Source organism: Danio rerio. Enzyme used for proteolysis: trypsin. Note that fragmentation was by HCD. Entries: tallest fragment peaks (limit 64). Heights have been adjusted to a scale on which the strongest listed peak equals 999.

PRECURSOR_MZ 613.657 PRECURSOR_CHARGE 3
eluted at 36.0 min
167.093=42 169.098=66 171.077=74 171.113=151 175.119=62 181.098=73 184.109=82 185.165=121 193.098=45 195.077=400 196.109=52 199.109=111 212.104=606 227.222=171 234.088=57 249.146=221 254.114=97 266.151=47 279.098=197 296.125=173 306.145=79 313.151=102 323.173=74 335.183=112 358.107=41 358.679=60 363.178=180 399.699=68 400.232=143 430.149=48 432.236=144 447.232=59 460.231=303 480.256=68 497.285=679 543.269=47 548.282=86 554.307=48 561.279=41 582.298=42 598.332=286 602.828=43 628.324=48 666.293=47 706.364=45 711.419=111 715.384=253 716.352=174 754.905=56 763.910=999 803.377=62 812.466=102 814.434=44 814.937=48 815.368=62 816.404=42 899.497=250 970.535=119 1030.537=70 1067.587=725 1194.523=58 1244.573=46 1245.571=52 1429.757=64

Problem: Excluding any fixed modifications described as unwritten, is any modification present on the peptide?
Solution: No modification to report.

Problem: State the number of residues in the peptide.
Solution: Length: 19 residues.

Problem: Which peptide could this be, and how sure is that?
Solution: NPTPPAGHPASTLTPPAGR, 0.99

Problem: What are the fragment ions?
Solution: 175.119 = y1; 400.232 = y4; 497.285 = y5; 249.146 = y5++; 598.332 = y6; 711.419 = y7; 812.466 = y8; 899.497 = y9; 970.535 = y10; 1067.587 = y11; 602.828 = y12++; 1429.757 = y15; 715.384 = y15++; 763.910 = y16++; 814.434 = y17++; 212.104 = b2; 313.151 = b3; 480.256 = y5-NH3; 754.905 = y16-H2O++; 195.077 = b2-NH3; 296.125 = b3-NH3; 184.109 = a2; 169.098 = int. PA; 171.113 = int. PT-CO; 181.098 = int. PT-H2O; 199.109 = int. PT; 266.151 = int. PPA; 323.173 = int. PPAG; 363.178 = int. PAGH; 460.231 = int. PPAGH; 814.937 = y17++ isotope